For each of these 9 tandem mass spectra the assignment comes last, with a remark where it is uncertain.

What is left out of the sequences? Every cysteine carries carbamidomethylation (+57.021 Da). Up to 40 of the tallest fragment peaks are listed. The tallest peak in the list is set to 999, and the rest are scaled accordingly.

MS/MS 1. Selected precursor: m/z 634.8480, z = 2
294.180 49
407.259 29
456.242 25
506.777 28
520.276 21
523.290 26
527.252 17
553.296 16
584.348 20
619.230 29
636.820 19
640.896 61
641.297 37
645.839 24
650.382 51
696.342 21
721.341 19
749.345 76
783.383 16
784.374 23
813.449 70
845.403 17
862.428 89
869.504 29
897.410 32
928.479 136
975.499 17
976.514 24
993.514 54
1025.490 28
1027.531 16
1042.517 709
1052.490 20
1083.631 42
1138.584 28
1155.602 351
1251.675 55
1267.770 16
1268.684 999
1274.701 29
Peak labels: 294.180 is y2; 407.259 is y3; 650.382 is y5; 813.449 is y6; 928.479 is y7; 1042.517 is y8; 1155.602 is y9; 456.242 is b4; 862.428 is b7; 975.499 is b8; 1025.490 is y8-NH3; 1138.584 is y9-NH3; 845.403 is b7-NH3; 1268.684 is prec; 520.276 is int. YKDI
Proposed sequence: IINDYKDIFK, probability 99%

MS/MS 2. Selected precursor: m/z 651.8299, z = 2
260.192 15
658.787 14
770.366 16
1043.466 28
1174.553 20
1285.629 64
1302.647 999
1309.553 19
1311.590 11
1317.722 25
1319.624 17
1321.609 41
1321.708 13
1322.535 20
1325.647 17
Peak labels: 1174.553 is y11; 770.366 is b7; 1043.466 is b10; 1302.647 is prec
Proposed sequence: KPTAQEDSADLK, probability 90%

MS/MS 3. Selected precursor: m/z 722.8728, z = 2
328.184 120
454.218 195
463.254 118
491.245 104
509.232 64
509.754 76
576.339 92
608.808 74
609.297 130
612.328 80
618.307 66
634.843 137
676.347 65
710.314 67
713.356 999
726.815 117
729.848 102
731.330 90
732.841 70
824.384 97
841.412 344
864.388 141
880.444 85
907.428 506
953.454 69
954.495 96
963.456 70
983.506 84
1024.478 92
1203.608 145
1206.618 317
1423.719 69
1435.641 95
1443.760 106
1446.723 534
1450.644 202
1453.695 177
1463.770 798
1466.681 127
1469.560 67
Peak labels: 713.356 is y6; 841.412 is y7; 954.495 is y8; 328.184 is b3; 491.245 is b4; 824.384 is y7-NH3; 463.254 is a4
Proposed sequence: VLDYIQPSPQER, probability 90%

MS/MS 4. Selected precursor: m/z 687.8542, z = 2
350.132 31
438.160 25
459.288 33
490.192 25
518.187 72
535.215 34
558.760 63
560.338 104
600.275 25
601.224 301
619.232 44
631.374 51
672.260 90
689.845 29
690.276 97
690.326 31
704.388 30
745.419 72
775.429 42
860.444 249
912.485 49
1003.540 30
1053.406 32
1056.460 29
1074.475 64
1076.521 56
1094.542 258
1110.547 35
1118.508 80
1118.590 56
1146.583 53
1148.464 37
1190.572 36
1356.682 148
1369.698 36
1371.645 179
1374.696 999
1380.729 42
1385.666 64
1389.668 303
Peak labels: 704.388 is y7; 775.429 is y8; 912.485 is y9; 1146.583 is y11; 600.275 is b5; 1374.696 is prec
Proposed sequence: EVYAHAGTTLQGK, probability 90%

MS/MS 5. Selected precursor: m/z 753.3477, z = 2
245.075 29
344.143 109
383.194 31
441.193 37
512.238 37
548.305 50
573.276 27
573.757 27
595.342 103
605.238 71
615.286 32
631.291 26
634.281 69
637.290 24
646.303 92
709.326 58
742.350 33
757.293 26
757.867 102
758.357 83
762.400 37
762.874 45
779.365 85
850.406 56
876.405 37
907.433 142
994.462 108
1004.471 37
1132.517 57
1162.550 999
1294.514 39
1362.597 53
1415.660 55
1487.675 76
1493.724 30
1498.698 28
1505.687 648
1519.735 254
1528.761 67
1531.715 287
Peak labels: 548.305 is y5; 779.365 is y7; 850.406 is y8; 907.433 is y9; 994.462 is y10; 1162.550 is y12; 646.303 is y13++; 344.143 is b3; 441.193 is b4; 512.238 is b5; 573.276 is y12-NH3++; 637.290 is y13-H2O++; 709.326 is b8-H2O; 1505.687 is prec; 245.075 is int. DE
Proposed sequence: VDEPASGAACSSLNK, probability 99%

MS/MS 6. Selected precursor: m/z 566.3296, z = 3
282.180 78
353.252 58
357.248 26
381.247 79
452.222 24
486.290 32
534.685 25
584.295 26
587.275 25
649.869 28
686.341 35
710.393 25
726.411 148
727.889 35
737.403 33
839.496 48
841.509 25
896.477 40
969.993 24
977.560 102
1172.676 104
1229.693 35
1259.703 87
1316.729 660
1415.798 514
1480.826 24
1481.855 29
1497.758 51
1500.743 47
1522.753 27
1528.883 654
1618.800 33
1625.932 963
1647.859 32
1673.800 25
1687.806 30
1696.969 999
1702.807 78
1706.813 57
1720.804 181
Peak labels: 357.248 is y3; 726.411 is y7; 839.496 is y8; 1172.676 is y11; 1259.703 is y12; 1316.729 is y13; 1415.798 is y14; 1528.883 is y15; 1625.932 is y16; 282.180 is b3; 381.247 is b4; 486.290 is b10++; 710.393 is b15-H2O++; 353.252 is a4; 1696.969 is prec
Proposed sequence: APLVGSPVHLGPSQPLK, probability 99%

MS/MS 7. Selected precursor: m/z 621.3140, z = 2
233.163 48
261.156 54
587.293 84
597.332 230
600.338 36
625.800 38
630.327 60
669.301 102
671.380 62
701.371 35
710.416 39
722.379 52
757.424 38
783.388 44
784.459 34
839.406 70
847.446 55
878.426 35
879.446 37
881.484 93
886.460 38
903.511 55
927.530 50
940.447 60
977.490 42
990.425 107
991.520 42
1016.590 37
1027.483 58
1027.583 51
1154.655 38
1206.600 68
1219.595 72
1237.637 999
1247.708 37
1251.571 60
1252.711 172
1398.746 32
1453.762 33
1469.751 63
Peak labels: 669.301 is y5; 839.406 is y7; 940.447 is y8; 1027.483 is y9
Proposed sequence: LTSTGLTFMDR, probability 90%

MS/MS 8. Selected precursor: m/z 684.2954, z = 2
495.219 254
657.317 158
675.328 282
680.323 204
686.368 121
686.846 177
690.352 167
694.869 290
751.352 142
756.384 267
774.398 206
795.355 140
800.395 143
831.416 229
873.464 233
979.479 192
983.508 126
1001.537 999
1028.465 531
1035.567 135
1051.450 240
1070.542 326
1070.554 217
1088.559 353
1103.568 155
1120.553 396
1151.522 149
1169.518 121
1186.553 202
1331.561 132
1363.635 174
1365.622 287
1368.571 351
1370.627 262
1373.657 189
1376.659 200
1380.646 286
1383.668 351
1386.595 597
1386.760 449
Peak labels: 680.323 is y5; 751.352 is y6
Proposed sequence: NCENVAEMLCK, probability 60% or anything else, probability 40%

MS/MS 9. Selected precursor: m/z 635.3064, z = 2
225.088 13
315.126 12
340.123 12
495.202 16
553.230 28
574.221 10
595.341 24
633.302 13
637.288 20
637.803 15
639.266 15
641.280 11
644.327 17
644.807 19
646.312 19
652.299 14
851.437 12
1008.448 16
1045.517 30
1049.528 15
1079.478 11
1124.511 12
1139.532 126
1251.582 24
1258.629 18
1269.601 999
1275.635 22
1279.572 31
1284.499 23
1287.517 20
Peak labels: 1045.517 is y9; 340.123 is b3; 553.230 is b5; 652.299 is b6; 1269.601 is prec
Proposed sequence: SHDVNVEDLNK, probability 90%

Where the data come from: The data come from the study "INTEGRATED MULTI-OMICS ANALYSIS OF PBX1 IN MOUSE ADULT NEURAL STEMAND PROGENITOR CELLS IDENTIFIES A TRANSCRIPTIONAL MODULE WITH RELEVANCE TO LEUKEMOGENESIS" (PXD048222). Source species: Mus musculus. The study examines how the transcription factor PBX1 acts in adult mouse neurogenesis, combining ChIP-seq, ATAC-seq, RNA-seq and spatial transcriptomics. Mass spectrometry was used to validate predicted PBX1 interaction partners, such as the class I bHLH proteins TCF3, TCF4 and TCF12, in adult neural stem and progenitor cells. The digestion used trypsin. Data were collected on timsTOF Pro 2. Multiply charged fragments may be listed at their singly charged m/z, since the data were charge-deconvoluted.